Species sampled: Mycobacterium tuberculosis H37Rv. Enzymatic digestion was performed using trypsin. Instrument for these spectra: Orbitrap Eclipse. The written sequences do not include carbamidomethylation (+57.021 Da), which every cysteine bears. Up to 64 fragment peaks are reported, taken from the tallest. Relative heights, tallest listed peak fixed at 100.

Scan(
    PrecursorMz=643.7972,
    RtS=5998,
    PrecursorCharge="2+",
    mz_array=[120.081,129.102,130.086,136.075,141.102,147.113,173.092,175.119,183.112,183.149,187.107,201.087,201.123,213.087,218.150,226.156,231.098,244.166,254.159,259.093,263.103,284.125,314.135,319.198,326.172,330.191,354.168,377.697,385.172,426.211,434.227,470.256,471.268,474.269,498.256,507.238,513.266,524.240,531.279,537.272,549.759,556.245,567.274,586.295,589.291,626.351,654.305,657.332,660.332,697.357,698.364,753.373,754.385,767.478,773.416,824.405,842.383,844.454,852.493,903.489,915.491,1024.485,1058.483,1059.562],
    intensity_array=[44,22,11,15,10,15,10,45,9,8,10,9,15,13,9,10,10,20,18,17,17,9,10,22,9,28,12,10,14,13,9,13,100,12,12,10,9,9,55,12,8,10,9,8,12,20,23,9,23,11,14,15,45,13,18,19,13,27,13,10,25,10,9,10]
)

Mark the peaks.
175.119 y1; 507.238 y4; 654.305 y5; 753.373 y6; 824.405 y7; 1024.485 y9; 263.103 b2; 120.081 immonium F

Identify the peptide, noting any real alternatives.
FDAEAVFTACR - 99%
Probable second peptide in the scan: EELAALADEVAR, 2+, precursor 643.84. Ions: 259.093 b2; 474.269 y4; 589.291 y5; 660.332 y6; 773.416 y7; 844.454 y8; 915.491 y9